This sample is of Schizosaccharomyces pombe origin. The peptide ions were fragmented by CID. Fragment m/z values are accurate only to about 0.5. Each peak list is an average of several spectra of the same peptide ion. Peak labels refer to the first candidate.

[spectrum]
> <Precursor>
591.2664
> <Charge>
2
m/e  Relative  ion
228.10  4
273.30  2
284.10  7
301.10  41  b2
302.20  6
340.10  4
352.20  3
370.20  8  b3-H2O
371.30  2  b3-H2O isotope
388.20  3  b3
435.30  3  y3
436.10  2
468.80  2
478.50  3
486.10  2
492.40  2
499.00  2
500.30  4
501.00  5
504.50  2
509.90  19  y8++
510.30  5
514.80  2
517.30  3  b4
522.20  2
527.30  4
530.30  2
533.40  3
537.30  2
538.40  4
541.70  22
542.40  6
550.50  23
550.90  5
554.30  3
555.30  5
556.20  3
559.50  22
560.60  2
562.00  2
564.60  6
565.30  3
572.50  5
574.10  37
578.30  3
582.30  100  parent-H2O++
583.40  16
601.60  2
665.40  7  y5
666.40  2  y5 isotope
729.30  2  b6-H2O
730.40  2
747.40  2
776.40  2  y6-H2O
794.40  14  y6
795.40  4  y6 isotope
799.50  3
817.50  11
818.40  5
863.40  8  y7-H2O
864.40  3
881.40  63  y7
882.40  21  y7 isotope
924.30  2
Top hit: YHSETELM(ox)R (near certain, 99%)
Modifications: oxidation on M8
Formula: C49H76N14O18S
Monoisotopic mass: 1180.5183 Da
Share of listed intensity explained: 53%
Bond coverage: 5 of 8
From protein: Putative glycine dehydrogenase (decarboxylating), mitochondrial (gcv2, Q09785)
Location: 557-565
Species: Schizosaccharomyces pombe
Order taken from the database: T5-E6, L7-R9